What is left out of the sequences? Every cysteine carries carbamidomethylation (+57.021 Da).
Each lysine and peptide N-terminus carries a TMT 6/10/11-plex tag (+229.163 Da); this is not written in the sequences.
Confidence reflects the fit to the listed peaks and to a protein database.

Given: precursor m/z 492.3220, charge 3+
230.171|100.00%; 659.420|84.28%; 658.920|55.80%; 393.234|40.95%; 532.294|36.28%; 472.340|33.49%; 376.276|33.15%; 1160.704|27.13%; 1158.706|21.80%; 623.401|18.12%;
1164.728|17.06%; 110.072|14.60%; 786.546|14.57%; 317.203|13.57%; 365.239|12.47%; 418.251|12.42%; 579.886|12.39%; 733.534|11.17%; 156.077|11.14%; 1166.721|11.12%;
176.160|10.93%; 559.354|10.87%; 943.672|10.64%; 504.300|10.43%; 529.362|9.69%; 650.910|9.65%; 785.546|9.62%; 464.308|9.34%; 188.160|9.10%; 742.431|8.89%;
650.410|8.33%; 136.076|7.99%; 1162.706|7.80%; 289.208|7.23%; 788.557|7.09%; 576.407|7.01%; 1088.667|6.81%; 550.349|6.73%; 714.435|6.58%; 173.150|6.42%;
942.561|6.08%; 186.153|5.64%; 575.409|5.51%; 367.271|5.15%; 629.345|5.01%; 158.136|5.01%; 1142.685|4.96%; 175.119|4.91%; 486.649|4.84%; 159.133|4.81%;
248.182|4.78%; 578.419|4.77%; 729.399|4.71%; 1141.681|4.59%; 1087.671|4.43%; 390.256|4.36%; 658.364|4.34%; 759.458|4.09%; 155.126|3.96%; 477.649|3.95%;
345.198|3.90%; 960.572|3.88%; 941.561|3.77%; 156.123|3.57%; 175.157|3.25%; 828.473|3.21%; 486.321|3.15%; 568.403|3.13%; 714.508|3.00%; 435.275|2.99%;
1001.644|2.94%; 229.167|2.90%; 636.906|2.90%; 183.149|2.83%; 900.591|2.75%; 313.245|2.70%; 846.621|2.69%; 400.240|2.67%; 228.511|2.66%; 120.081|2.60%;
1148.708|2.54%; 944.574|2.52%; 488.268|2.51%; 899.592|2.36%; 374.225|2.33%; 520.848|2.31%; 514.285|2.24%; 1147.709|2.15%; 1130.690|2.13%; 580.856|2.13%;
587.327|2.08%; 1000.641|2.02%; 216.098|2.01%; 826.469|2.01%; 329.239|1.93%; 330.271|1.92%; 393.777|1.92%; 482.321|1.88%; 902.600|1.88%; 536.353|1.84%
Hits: {"STNPIKK": "99%"}
Formula: C58[13C]12H122N13[15N]3O17
Precursor error: -3.1 ppm
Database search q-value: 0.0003
Protein's organism: Saccharomyces cerevisiae
Precursor neutral mass: 1473.944 Da
Residues the ladder does not order: none
Fragment assignments: 230.171 -> cleaved tag | 289.208 -> a1 | 317.203 -> b1 | 367.271 -> y2^2 | 376.276 -> y1 | 390.256 -> a2 | 400.240 -> b2-H2O | 418.251 -> b2 | 472.340 -> y4^2 | 486.321 -> precursor-H2O^3 | 486.649 -> precursor-NH3^3 | 504.300 -> a3 | 514.285 -> b3-H2O | 520.848 -> y5-NH3^2 | 529.362 -> y5^2 | 532.294 -> b3 | 550.349 -> b6^2 | 568.403 -> int PIK | 579.886 -> y6^2 | 629.345 -> b4 | 714.435 -> a5 | 733.534 -> y2 | 742.431 -> b5 | 846.621 -> y3 | 943.672 -> y4

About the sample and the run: The biological source of the sample is Saccharomyces cerevisiae. Digestion enzyme: trypsin. Run on Q Exactive.